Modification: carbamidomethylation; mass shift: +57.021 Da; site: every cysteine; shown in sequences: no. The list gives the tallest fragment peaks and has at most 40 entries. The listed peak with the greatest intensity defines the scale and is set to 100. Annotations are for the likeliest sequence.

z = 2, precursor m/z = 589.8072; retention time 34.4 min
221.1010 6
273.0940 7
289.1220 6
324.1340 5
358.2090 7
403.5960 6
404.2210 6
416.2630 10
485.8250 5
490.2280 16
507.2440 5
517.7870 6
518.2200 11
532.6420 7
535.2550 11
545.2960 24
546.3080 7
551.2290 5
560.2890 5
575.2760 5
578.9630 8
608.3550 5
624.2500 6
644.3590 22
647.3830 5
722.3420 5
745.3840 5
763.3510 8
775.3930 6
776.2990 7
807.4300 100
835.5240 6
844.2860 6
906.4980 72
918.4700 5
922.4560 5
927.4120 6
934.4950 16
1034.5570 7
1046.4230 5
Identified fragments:
416.2630 → y4
545.2960 → y5 +E
644.3590 → y6 +V
807.4300 → y7 +Y
404.2210 → y7²⁺
906.4980 → y8 +V
1034.5570 → y9 +Q
517.7870 → y9²⁺
535.2550 → b5
763.3510 → b7 +VE
518.2200 → b5-NH3
Leading candidate: GSQVYVEGALR (confident, 99%)
Theoretical neutral mass: 1177.6091 Da
Precursor mass error: -7.9 ppm
Intensity explained: 60%
Backbone bonds with an ion: 6 of 10
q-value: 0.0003
Residues the ladder does not order: G1-S2, G8-R11

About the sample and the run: enzyme=trypsin. Instrument | timsTOF Pro.